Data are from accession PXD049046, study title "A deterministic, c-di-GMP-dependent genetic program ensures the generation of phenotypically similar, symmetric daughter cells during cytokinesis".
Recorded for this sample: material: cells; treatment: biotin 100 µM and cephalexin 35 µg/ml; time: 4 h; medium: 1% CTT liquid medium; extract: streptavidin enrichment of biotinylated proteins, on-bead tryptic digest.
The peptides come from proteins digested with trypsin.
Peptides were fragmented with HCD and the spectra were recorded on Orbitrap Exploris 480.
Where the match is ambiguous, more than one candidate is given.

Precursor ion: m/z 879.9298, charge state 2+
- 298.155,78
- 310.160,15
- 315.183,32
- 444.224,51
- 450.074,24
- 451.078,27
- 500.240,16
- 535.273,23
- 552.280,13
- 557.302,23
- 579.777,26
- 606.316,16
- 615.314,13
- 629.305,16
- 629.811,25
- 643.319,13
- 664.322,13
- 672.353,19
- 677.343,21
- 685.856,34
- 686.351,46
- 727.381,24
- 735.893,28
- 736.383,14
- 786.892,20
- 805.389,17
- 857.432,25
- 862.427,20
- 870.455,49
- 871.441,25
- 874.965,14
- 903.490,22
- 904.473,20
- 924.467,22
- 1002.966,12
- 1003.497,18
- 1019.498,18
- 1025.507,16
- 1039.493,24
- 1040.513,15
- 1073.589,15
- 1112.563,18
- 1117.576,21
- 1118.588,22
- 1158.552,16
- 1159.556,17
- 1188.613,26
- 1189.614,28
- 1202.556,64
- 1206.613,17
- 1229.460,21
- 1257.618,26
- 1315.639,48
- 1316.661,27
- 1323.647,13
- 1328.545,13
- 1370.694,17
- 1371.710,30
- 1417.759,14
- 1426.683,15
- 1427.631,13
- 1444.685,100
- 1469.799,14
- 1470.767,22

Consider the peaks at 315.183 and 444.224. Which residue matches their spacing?
The spacing comes out at 129.041. That corresponds to glutamate (E), residue mass 129.043.

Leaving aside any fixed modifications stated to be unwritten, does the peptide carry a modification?
The answer is no.

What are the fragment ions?
535.273 is y5+ | 924.467 is y8+ | 1039.493 is y9+ | 1202.556 is y10+ | 1315.639 is y11+ | 1444.685 is y12+ | 786.892 is y13++ | 315.183 is b2+ | 444.224 is b3+ | 557.302 is b4+ | 1426.683 is y12-H2O+ | 298.155 is b2-NH3+

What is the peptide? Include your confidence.
WKEIYDFIETATDK (0.99)

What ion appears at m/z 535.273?
The peak at m/z 535.273 is the ion y5+, which here means the last 5 residues (TATDK), charge 1+.

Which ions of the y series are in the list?
y5, y8, y9, y10, y11, y12 and y13.

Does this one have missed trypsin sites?
Total missed: 1 (after K2).

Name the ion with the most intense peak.
mz=1444.685; ion=y12+; description=the last 12 residues (EIYDFIETATDK), charge 1+